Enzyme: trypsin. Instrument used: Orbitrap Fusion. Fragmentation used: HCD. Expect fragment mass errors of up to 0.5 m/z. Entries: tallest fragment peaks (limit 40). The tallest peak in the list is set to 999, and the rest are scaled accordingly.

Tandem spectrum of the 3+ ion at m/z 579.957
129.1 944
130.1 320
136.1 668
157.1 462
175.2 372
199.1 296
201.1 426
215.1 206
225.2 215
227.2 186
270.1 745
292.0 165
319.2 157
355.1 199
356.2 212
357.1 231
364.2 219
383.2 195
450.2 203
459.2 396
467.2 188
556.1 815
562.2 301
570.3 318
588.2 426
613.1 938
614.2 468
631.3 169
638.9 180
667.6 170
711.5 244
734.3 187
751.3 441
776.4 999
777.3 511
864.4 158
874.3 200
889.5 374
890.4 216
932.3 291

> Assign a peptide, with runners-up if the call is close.
LPAHYEYLYENGIR [very strong]

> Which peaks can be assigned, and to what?
imm Y = 136.1, y1-18 = 157.1, y1 = 175.2, y2-18 = 270.1, b6^2 = 356.2, y4 = 459.2, y5 = 588.2, b10-18^2 = 631.3, y6-17 = 734.3, y6 = 751.3, y7 = 864.4, b7 = 874.3

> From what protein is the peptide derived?
Dual specificity protein phosphatase 23 (dusp23.L, Q5U573), residues 25 to 38.

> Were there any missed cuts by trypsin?
No missed cleavages.

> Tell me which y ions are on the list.
y1, y4, y5, y6 and y7.